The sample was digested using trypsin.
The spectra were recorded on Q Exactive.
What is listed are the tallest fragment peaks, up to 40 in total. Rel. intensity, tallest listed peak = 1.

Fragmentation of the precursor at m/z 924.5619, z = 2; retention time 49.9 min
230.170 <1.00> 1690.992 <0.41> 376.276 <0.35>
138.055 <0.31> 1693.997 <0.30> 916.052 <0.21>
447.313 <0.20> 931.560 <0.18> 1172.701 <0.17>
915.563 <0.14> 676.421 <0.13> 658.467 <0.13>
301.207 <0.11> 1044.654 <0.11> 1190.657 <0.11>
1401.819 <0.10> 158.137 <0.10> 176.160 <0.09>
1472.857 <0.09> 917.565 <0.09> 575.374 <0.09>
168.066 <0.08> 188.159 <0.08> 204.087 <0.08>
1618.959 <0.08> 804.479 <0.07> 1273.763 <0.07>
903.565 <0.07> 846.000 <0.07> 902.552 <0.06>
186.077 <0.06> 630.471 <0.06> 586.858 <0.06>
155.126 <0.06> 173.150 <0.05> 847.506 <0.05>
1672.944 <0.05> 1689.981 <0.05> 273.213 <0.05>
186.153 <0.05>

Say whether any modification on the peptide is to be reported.
Yes. Present: a TMT 6/10/11-plex tag on the N-terminus, a TMT 6/10/11-plex tag on K2 and a TMT 6/10/11-plex tag on K11.

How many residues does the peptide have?
11 amino acid residues.

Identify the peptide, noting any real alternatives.
[TMT6plex]-AK[TMT6plex]GSELQTQAK[TMT6plex] [99%]

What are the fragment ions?
230.17: cleaved tag
273.21: a1
301.21: b1
376.28: y1
447.31: y2
575.37: y3
586.86: b7++
630.47: a2
658.47: b2
676.42: y4
804.48: y5
903.57: a5
915.56: precursor-H2O++
916.05: precursor-NH3++
917.57: y6
931.56: b5
1044.65: b6
1172.70: b7
1190.66: y9
1273.76: b8
1401.82: b9
1472.86: b10

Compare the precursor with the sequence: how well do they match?
The calculated value is m/z 924.5615, and the resulting error is +0.4 ppm.

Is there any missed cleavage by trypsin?
Number missed: 1, directly after K2.

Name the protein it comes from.
Apolipoprotein A-II (APOA2, P81644), residues 52 to 62.

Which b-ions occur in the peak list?
b1, b2, b5, b6, b7, b8, b9 and b10.